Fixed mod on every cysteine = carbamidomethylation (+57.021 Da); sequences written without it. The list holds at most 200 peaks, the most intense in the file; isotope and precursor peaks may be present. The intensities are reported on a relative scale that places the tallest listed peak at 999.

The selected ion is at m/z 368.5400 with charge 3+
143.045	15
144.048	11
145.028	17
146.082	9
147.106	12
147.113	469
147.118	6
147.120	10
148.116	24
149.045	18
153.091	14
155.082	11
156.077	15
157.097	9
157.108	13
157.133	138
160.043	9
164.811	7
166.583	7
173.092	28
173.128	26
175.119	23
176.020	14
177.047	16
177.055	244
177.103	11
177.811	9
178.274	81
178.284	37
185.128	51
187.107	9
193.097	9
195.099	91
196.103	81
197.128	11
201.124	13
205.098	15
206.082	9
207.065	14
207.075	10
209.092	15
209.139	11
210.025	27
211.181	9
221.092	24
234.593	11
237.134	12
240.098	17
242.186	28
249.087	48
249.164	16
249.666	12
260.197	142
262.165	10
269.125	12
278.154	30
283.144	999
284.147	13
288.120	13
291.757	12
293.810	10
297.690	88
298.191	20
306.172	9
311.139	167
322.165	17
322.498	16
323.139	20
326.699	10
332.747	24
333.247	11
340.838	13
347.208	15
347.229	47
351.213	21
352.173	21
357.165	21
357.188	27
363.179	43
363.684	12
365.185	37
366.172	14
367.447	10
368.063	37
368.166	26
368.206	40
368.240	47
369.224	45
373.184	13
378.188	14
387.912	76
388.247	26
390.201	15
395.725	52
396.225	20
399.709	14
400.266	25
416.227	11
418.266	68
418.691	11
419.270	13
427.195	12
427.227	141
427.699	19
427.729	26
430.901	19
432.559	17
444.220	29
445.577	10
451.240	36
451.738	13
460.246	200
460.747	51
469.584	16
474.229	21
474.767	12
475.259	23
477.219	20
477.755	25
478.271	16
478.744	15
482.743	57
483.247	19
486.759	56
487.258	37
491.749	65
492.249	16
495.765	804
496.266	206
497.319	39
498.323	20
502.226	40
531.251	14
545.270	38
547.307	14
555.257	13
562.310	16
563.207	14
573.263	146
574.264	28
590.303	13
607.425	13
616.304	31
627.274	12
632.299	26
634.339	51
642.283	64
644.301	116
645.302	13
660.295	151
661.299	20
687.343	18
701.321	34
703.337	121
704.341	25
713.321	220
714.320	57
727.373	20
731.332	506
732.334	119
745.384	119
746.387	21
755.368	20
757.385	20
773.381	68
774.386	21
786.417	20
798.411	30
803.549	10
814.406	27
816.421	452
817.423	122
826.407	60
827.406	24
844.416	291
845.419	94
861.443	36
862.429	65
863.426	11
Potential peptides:
* LAERSEASLK, 99%
Chemical formula: C46H82N14O17
Intensity explained: 38%
Cleavages seen: 9 of 9
Residues the ladder does not order: none
Ion assignments: 495.77 y9 2+, 147.11 y1, 816.42 a8, 844.42 b8, 496.27 y9 2+ iso1, 460.25 y8 2+, 260.20 y2, 157.13 a2, 817.42 a8 iso1, 845.42 b8 iso1, 418.27 y4, 826.41 b8-H2O, 486.76 y9-H2O 2+, 395.73 y7 2+, 634.34 y6, 185.13 b2, 460.75 y8 2+ iso1, 347.23 y3, 502.23 int. ERSE, 487.26 y9-H2O 2+ iso1, 451.24 y8-H2O 2+, 444.22 int. AERS, 242.19 y2-H2O, 357.19 int. AER, 827.41 b8-H2O iso1, 148.12 y1 iso1, 396.23 y7 2+ iso1, 757.39 b7, 547.31 y5, 201.12 y4-NH3 2+, 451.74 y8-H2O 2+ iso1, 288.12 int. SEA, 419.27 y4 iso1, 373.18 int. ERS

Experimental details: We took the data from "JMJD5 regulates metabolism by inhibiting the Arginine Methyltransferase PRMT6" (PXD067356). The study covers Homo sapiens and Mus musculus. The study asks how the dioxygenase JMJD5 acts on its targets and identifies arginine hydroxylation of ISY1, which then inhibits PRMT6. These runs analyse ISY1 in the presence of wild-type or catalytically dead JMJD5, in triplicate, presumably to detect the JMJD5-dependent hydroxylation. Sample conditions: genotype: JMJD5 catalytically dead mutant. Cleavage enzyme: trypsin. Instrument: Orbitrap Fusion Lumos (fragmentation by HCD).